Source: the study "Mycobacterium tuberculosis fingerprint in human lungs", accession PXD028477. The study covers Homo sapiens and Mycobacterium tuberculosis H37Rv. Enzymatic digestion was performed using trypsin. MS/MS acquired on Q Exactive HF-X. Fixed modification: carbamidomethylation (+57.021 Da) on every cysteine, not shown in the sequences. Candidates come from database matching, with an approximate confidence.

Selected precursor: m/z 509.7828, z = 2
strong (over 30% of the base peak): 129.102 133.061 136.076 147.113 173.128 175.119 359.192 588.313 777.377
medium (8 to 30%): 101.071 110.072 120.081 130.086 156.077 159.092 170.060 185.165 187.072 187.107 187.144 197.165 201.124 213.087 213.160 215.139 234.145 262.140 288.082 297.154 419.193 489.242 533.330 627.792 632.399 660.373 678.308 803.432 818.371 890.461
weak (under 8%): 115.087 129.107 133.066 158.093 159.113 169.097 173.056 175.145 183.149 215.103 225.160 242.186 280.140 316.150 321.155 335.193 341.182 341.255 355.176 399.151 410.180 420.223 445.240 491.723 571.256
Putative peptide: KIVGFDPDK [high]
Chemical formula: C47H75N11O14 | Calculated monoisotopic mass: 1017.5495 Da | Precursor error: +1.5 ppm | Bond coverage: 6 of 8 | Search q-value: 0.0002 | From protein: Transketolase (tkt, P9WG25) | Location: 297-305 | Neutral mass: 1017.551 Da | Order not fixed by the main ion series: G4-D6
Matched peaks:
y1	147.113
y2	262.140
y3	359.192
y6	678.308
y7	777.377
y8	890.461
b2	242.186
b3	341.255
b6	660.373
y1-H2O	129.102
y1-NH3	130.086
y3-H2O	341.182
b2-NH3	225.160
int VGFD	419.193
immonium F	120.081